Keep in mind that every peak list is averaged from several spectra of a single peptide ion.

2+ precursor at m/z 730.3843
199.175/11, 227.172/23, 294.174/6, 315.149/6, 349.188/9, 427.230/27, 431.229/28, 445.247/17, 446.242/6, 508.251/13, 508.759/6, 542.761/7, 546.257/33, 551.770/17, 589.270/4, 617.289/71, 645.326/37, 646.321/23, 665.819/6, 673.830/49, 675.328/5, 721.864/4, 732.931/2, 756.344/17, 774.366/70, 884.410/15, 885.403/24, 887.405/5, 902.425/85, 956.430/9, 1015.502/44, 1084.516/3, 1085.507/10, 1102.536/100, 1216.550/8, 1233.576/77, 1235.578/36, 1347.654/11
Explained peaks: 294.174 is y2 +FK; 431.229 is y3 +H; 546.257 is y4 +D; 645.326 is y5 +V; 774.366 is y6 +E; 902.425 is y7 +Q; 1015.502 is y8 +L; 508.251 is y8++; 1102.536 is y9 +S; 551.770 is y9++; 1233.576 is y10 +M; 617.289 is y10++; 673.830 is y11++ +L; 227.172 is b2 +IL; 445.247 is b4 +MS; 756.344 is y6-H2O; 884.410 is y7-H2O; 885.403 is y7-NH3; 1084.516 is y9-H2O; 1085.507 is y9-NH3; 542.761 is y9-H2O++; 1216.550 is y10-NH3; 427.230 is b4-H2O; 199.175 is a2; 721.864 is precursor-NH3++; 508.759 is y8++ 13C; 646.321 is y5 13C
Rank 1: ILMSLQEVDHFK
Certainty: very high, 99%
Next best: none
Modified residues: none | Chemical formula: C66H106N16O19S | Calculated monoisotopic mass: 1458.7541 Da | Explained intensity: 89% | Bond coverage: 10 of 11 | Residues whose order the peaks leave open: F11-K12

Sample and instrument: The specimen is from Zea mays. Fragmentation type: CID.